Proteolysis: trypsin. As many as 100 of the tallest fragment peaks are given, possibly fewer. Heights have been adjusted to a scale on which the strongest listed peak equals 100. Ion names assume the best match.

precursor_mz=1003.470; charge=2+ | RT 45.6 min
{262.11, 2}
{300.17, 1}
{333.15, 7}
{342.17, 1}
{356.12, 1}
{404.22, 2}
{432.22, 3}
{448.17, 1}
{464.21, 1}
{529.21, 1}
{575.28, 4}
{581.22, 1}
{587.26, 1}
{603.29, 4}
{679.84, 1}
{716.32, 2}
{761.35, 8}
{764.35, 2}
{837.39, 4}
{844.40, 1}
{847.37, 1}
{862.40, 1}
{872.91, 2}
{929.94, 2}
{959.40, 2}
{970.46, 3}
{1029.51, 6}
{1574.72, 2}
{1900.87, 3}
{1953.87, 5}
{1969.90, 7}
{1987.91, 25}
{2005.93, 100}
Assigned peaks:
b3 333.15
int NAVG 342.17
a4 404.22
b4 432.22
b6 603.29
b8 761.35
y16^2 837.39
b9-H2O 844.40
b9 862.40
y17^2 872.91
y18^2 929.94
b10-H2O 959.40
y9 1029.51
y15 1574.72
precursor 2005.93
First choice: FNAVGNGTTDPGLGELC[Carbamidomethyl]QR
Chance of being right: 0.90
Also possible: none close
Molecular formula: C83H132N26O30S; Calculated monoisotopic mass: 2004.9323 Da; Matched intensity: 70%; Cleavages seen: 8 of 18; Precursor neutral mass: 2004.925 Da